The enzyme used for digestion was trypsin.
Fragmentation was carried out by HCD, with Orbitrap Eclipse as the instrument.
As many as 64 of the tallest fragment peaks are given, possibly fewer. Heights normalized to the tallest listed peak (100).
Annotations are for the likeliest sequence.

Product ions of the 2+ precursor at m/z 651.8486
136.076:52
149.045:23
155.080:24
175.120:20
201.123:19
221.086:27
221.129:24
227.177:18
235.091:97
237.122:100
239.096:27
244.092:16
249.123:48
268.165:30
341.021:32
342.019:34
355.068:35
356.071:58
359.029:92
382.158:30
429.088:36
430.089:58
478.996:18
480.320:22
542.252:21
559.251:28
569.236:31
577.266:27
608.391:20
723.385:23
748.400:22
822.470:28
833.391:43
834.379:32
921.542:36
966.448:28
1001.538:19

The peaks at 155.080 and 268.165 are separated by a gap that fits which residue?
Delta = 113.085; match: leucine or isoleucine (L/I) (residue mass 113.084).

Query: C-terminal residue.
Aspartate (D)

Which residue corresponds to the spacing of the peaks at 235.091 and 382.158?
Difference 147.067, in line with phenylalanine (F) (residue mass 147.068).

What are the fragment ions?
235.09,y2 +TD
382.16,y3 +F
155.08,b2 +GP
268.17,b3 +L
480.32,b5 +LV
822.47,b8 +QDV
921.54,b9 +V

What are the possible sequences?
GPLLVQDVVFTD (firm)

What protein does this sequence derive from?
Catalase (CAT, P00432, Bos taurus), residues 48 to 59; it is shared, with other genes numbering 1.

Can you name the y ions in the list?
y2 and y3.

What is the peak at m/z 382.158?
What appears at m/z 382.158 is y3, namely the last 3 residues (FTD), charge 1+.